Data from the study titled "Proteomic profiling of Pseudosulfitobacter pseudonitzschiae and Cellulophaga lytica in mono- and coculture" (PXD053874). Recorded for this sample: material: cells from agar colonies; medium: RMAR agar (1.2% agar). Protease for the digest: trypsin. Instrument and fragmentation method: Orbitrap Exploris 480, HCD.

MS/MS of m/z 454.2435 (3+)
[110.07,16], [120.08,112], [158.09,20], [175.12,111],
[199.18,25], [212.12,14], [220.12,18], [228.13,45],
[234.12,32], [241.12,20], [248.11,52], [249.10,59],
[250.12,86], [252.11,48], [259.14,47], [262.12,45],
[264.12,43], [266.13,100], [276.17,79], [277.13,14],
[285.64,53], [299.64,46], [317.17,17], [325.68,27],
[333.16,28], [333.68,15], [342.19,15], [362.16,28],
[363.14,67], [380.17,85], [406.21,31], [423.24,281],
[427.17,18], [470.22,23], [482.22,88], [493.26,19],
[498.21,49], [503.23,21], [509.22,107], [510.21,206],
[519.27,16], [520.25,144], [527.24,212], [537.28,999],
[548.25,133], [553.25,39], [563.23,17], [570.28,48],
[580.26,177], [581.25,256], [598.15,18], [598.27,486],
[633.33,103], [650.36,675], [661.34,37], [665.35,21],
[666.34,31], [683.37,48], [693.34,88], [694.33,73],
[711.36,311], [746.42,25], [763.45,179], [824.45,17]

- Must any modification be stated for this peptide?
  No modification to report.

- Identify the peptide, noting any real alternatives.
  QHNFAILNFTR
Match confidence: confident
Other candidates: n/a

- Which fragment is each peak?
  175.12: y1 | 276.17: y2 | 423.24: y3 | 212.12: y3(2+) | 537.28: y4 | 650.36: y5 | 325.68: y5(2+) | 763.45: y6 | 266.13: b2 | 380.17: b3 | 527.24: b4 | 264.12: b4(2+) | 598.27: b5 | 299.64: b5(2+) | 711.36: b6 | 824.45: b7 | 158.09: y1-NH3 | 259.14: y2-NH3 | 406.21: y3-NH3 | 519.27: y4-H2O | 520.25: y4-NH3 | 633.33: y5-NH3 | 317.17: y5-NH3(2+) | 746.42: y6-NH3 | 248.11: b2-H2O | 249.10: b2-NH3 | 362.16: b3-H2O | 363.14: b3-NH3 | 509.22: b4-H2O | 510.21: b4-NH3 | 580.26: b5-H2O | 581.25: b5-NH3 | 693.34: b6-H2O | 694.33: b6-NH3 | 570.28: a5 | 228.13: internal LN | 234.12: internal NF-CO | 262.12: internal NF | 333.16: internal NFA | 470.22: internal HNFA | 110.07: imm(H) | 120.08: imm(F)